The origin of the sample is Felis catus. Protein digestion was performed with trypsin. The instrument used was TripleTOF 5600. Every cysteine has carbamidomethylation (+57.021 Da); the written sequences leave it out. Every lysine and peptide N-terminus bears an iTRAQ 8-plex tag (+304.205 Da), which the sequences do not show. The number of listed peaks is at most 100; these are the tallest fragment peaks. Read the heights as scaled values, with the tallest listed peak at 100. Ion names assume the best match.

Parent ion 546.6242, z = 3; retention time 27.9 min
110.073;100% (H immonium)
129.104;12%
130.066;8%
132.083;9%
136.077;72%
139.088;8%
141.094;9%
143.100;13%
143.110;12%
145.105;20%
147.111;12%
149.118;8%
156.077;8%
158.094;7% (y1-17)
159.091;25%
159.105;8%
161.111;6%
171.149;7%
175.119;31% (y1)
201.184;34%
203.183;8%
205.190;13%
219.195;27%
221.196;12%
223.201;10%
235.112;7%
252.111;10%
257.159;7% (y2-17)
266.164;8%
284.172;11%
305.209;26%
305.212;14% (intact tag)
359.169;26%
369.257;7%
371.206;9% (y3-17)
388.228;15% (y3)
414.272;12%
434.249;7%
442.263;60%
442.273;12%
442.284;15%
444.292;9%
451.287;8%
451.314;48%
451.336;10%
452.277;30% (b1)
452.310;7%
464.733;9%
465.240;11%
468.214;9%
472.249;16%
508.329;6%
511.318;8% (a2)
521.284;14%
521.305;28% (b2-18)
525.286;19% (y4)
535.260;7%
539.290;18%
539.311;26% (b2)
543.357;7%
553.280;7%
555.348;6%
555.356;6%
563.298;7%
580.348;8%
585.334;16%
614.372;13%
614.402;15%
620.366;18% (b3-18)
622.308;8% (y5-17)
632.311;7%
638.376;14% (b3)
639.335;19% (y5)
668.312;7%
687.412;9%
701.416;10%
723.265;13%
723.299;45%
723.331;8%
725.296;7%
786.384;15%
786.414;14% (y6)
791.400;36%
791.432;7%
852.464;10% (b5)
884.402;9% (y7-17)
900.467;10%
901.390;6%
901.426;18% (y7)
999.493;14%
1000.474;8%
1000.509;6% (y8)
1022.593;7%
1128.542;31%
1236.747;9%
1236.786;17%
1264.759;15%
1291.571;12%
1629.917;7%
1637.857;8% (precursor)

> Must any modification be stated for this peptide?
No reportable modification.

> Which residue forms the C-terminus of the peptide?
Residue: arginine (R).

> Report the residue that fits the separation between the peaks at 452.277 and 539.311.
The residue mass of serine (S) is 87.032, which matches the gap of 87.034.

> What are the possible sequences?
FSVVDFNHNVR
Estimated confidence: 0.99
Not ruled out: nothing close

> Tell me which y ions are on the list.
y1, y3, y4, y5, y6, y7 and y8.